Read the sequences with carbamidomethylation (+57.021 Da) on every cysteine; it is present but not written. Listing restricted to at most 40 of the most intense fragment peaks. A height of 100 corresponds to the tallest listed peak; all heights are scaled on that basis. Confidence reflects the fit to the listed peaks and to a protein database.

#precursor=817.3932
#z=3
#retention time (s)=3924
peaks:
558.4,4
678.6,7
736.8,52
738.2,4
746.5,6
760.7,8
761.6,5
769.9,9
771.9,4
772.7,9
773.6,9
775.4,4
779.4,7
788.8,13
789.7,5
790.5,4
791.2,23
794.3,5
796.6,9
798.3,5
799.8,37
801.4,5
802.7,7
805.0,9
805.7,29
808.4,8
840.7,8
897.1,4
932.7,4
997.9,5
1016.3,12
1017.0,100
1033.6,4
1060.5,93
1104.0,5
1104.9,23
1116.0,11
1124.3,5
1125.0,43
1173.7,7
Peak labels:
y14++: 772.7
y15++: 840.7
y19++: 1017.0
y20++: 1060.5
y21++: 1125.0
y21-H2O++: 1116.0
Proposed peptide: NSESPAAIHPCGN[Deamidated]PTVIEDALEK 0.20; else NSESPAAIHPCGNPTVIEDALEK at M+1 0.15
Measured neutral mass: 2449.158 Da

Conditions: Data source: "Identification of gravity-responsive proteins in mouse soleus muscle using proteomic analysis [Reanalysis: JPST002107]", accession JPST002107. The sample was taken from Mus musculus. Proteins were proteolysed with trypsin. Fragmentation by CID; spectra measured on LTQ Orbitrap Elite. The fragment scans are low resolution (about ±0.5 m/z).